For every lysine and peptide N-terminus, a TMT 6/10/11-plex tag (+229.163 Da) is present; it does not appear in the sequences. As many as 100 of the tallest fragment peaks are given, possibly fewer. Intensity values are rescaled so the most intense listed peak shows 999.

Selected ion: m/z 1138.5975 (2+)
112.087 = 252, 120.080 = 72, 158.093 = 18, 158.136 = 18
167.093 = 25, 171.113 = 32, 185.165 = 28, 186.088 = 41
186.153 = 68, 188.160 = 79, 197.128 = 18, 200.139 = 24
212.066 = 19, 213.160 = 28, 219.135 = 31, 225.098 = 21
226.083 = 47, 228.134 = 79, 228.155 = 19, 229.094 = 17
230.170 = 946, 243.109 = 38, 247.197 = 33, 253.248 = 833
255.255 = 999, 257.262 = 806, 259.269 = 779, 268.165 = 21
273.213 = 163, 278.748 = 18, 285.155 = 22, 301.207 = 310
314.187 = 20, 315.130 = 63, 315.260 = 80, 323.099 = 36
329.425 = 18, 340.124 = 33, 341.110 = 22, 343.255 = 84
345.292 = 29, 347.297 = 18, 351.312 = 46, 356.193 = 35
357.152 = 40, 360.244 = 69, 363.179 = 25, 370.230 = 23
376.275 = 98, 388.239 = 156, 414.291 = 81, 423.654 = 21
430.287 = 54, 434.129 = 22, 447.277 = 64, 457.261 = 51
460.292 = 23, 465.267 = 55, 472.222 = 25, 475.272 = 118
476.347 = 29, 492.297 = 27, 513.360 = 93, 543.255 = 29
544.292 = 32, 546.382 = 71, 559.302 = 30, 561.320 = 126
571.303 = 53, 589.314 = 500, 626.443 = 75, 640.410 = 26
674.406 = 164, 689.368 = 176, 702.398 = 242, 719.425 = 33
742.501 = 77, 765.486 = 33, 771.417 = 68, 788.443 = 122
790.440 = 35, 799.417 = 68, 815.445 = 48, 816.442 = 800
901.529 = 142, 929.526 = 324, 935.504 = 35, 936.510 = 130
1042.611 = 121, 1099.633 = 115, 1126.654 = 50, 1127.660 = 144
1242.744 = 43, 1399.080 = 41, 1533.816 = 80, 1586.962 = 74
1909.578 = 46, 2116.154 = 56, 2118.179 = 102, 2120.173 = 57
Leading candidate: ASSNLNLLAFGINAENNER (confidence 0.85)
Share of listed intensity explained: 42%
Bond coverage: 8 of 18
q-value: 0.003
Neutral mass: 2275.180 Da
Peptide ends: one end was not made by the enzyme
Order taken from the database: A9-R19
Peak identities: 112.087 imm R-NH3, 120.080 imm F, 158.093 y1-NH3, 230.170 intact tag, 273.213 a1, 285.155 int GIN, 301.207 b1, 315.130 int NAE, 356.193 int GINA, 360.244 a2, 370.230 b2-H2O, 388.239 b2, 447.277 a3, 457.261 b3-H2O, 475.272 b3, 561.320 a4, 571.303 b4-H2O, 589.314 b4, 674.406 a5, 702.398 b5, 788.443 a6, 799.417 b6-NH3, 816.442 b6, 901.529 a7, 929.526 b7, 1042.611 b8

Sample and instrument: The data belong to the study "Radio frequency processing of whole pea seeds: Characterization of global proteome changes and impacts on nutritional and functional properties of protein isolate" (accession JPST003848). Species: Lathyrus oleraceus subsp. oleraceus. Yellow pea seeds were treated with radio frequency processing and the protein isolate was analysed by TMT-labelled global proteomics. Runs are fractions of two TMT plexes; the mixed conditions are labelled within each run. Peptides were produced with trypsin as the protease. Instrument = Q Exactive.